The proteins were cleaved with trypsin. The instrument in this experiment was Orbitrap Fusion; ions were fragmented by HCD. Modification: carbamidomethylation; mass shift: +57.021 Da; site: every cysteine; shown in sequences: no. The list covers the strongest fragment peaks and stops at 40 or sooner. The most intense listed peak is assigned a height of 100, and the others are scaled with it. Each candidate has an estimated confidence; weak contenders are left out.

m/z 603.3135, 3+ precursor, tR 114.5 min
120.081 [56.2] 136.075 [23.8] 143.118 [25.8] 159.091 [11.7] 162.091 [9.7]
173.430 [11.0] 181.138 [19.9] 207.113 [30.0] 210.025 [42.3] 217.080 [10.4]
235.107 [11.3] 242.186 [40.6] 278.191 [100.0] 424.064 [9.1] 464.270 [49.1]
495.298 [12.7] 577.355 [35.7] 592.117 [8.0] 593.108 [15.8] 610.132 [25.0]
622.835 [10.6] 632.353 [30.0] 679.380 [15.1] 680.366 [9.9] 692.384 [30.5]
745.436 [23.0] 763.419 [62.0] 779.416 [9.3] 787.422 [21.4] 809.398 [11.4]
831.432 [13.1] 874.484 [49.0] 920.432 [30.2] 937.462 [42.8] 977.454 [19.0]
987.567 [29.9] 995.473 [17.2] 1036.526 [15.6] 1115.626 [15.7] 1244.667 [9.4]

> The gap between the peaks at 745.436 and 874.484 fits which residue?
The gap is 129.048, which matches glutamate (E), residue mass 129.043.

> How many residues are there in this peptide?
It contains 15 residues.

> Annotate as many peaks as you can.
| m/z | ion |
|---|---|
| 181.138 | y1+ +R(+6) |
| 495.298 | y4+ +NSI |
| 632.353 | y5+ +H |
| 745.436 | y6+ +L |
| 874.484 | y7+ +E |
| 987.567 | y8+ +I |
| 1115.626 | y9+ +Q |
| 1244.667 | y10+ +E |
| 622.835 | y10++ |
| 679.380 | y11++ +L |
| 787.422 | y13++ +SE |
| 235.107 | b2+ +FS |
| 207.113 | a2+ |
| 120.081 | Imm-F |

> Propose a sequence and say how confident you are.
{"FSSELEQIELHNSIR(+6)": 0.99}

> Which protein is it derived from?
Translation machinery-associated protein 16 (TMA16, Q96EY4), residues 85 to 99.

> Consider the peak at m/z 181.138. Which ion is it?
m/z 181.138 is assigned as y1+, that is, the last residue (R), charge 1+.